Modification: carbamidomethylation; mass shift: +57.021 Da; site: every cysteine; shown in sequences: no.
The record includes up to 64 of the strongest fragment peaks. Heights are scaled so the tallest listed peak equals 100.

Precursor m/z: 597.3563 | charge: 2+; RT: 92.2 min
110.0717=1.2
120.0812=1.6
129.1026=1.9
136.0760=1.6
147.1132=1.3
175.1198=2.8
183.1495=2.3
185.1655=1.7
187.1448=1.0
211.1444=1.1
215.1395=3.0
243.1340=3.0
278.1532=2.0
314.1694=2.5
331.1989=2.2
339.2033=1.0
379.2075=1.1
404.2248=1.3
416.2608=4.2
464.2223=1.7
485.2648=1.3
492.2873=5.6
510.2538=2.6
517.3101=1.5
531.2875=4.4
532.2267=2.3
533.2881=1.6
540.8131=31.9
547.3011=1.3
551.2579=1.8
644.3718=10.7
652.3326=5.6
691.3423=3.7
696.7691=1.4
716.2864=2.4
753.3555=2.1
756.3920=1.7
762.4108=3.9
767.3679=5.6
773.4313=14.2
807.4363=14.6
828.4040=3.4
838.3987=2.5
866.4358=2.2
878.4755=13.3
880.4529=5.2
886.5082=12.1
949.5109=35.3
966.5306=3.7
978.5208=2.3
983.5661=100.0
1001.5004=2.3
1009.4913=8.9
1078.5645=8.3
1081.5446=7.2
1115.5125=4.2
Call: LPPLQQLTQR
Assignment confidence: 99%
Molecular formula: C53H92N16O15
Theoretical neutral mass: 1192.6928 Da
Explained intensity: 49%
Bonds covered: 7 of 9
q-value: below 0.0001
Protein: Uncharacterized protein (BN1205_062110, V4YRJ7)
Organism: Toxoplasma gondii
Observed mass: 1192.698 Da
Assignments: 175.1198 = y1 +R; 404.2248 = y3 +TQ; 517.3101 = y4 +L; 773.4313 = y6 +QQ; 886.5082 = y7 +L; 983.5661 = y8 +P; 492.2873 = y8(2+); 540.8131 = y9(2+) +P; 211.1444 = b2 +LP; 966.5306 = y8-NH3; 183.1495 = a2; 187.1448 = internal LT-CO; 215.1395 = internal LT; 339.2033 = internal PLQ
Probable co-eluting peptide: SGTLTTLDTAHNIADMK [z=3] - 147.1132 = y1; 278.1532 = y2; 464.2223 = y4; 691.3423 = y6; 828.4040 = y7; 1115.5125 = y10

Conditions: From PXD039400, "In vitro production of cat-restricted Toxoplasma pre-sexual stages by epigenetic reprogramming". The study's record names Homo sapiens and Toxoplasma gondii RH. The sample: strain: RH AP2XII-1 mAID / AP2XI-2 mAID; material: infected human foreskin fibroblast cells; genotype: AP2XII-1 and AP2XI-2 conditional double knockdown (auxin-inducible degron); treatment: indole-3-acetic acid (AP2 depletion); time: 48 h; medium: DMEM with 10% fetal bovine serum. Protease used: trypsin. Which instrument? Q Exactive HF.